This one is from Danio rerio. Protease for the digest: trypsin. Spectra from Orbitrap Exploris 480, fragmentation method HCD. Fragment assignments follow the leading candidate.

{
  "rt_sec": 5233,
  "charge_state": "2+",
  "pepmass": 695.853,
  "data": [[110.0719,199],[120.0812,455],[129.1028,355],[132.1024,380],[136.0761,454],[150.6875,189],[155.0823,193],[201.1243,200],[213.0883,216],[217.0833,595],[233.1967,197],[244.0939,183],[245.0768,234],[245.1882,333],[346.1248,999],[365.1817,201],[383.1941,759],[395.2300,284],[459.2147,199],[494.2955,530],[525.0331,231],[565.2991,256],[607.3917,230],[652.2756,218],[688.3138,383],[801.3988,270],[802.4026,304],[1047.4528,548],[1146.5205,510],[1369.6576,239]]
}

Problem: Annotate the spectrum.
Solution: [(132.1024, "y_1"), (217.0833, "b_2"), (245.1882, "y_2"), (346.1248, "b_3"), (459.2147, "b_4"), (1047.4528, "b_9"), (1146.5205, "b_10")]

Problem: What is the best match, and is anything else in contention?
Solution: TDEITEDKDVLI
Probability correct: 0.99

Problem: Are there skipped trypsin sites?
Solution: Yes, 1; the enzyme did not cut after K8.

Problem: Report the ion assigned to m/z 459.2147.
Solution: At m/z 459.2147 the ion is b_4, which denotes the first 4 residues (TDEI), charge 1+.